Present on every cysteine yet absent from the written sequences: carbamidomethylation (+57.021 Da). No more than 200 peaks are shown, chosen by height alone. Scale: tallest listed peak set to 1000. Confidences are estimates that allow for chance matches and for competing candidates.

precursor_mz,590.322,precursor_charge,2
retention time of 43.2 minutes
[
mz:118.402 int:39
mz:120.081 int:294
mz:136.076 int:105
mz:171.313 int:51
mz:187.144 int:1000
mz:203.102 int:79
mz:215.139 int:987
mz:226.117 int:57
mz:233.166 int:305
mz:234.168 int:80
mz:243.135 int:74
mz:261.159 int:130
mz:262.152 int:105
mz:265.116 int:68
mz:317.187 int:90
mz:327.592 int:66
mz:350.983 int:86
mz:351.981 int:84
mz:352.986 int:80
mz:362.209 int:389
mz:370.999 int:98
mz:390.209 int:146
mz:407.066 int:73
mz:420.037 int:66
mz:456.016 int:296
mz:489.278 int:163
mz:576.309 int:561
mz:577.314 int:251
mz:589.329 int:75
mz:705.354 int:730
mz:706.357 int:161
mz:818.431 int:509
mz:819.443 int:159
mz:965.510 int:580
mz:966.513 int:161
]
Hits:
* TLFLESVQSR | 0.99
Mods: none | Formula: C52H86N14O17 | Monoisotopic mass: 1178.6295 Da | Explained intensity: 81% | Bonds covered: 7 of 9 | Source protein: Gamma-tubulin complex component 5 (TUBGCP5, Q96RT8) | Residues: 594-603 | Residues whose order the peaks leave open: T1-L2, S9-R10
Matched peaks:
- 120.081: imm F
- 187.144: a2
- 215.139: b2
- 233.166: internal-LF-CO
- 234.168: internal-LF-CO+i
- 243.135: internal-LE
- 261.159: internal-LF
- 262.152: y2
- 362.209: b3
- 390.209: y3
- 489.278: y4
- 576.309: y5
- 577.314: y5+i
- 705.354: y6
- 706.357: y6+i
- 818.431: y7
- 965.510: y8
- 966.513: y8+i

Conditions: Organism: Homo sapiens. Ions fragmented via HCD.